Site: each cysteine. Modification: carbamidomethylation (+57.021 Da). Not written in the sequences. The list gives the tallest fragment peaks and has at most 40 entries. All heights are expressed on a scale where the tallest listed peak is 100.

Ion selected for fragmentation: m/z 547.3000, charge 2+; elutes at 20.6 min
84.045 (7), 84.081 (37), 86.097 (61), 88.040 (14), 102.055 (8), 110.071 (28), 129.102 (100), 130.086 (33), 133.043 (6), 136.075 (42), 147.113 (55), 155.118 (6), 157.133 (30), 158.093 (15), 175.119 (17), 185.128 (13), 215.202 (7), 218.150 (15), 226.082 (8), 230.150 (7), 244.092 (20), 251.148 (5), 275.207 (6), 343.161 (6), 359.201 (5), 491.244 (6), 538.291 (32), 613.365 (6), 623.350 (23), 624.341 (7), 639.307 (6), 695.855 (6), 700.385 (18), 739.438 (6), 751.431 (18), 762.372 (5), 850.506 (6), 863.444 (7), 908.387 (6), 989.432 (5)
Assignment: ENVKYEIAK
Chance of being right: 99%
Modifications: none; Cleavages seen: 4 of 8; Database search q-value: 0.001; Neutral mass: 1092.585 Da; Residues whose order the peaks leave open: E1-N2, K4-I7
Explained peaks: {"147.113": "y1", "218.150": "y2", "751.431": "y6", "850.506": "y7", "244.092": "b2", "343.161": "b3", "129.102": "y1-H2O", "130.086": "y1-NH3", "226.082": "b2-H2O", "102.055": "a1", "538.291": "prec-H2O 2+", "157.133": "internal-IA-CO", "185.128": "internal-IA", "84.045": "imm. E-H2O", "84.081": "imm. K-NH3", "86.097": "imm. L/I", "136.075": "imm. Y"}

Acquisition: Sample: Nasonia vitripennis. The digest was prepared with trypsin. Instrument used: Q Exactive HF.